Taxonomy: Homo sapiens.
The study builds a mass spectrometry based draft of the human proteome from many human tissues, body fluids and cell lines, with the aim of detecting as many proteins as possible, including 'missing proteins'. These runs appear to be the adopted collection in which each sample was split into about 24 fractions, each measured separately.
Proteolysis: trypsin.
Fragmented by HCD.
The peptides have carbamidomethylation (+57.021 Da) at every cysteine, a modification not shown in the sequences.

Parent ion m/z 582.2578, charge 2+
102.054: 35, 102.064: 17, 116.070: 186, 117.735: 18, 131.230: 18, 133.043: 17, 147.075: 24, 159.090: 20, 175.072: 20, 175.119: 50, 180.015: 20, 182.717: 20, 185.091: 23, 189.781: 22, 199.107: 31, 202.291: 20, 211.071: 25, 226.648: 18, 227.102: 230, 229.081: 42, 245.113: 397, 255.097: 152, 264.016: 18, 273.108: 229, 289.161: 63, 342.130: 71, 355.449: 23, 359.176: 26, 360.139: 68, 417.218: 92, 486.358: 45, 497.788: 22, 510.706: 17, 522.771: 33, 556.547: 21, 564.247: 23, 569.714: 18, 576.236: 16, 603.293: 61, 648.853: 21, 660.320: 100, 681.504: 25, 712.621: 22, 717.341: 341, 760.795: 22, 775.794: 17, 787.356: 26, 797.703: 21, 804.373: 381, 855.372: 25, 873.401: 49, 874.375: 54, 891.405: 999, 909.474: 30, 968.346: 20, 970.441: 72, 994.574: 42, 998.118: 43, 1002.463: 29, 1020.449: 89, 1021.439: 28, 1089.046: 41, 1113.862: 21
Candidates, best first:
  [+42.0106]-TESSGGWQNR (0.99)
Modifications: acetylation on the N-terminus | Theoretical neutral mass: 1162.5003 Da | Intensity explained: 74% | Bonds covered: 9 of 9 | Source protein: C-type mannose receptor 2 (MRC2, Q9UBG0) | Position in protein: 340-349 | Species: Homo sapiens | Neutral mass: 1162.501 Da | Residues whose order the peaks leave open: none
Fragment assignments:
102.05 → imm. E
116.07 → a1
147.08 → internal SS-CO
159.09 → imm. W
175.07 → internal SS
175.12 → y1
245.11 → a2
255.10 → b2-H2O
273.11 → b2
289.16 → y2
342.13 → b3-H2O
359.18 → y6 2+
360.14 → b3
417.22 → y3
603.29 → y4
660.32 → y5
717.34 → y6
804.37 → y7
873.40 → y8-H2O
874.38 → y8-NH3
891.41 → y8
1020.45 → y9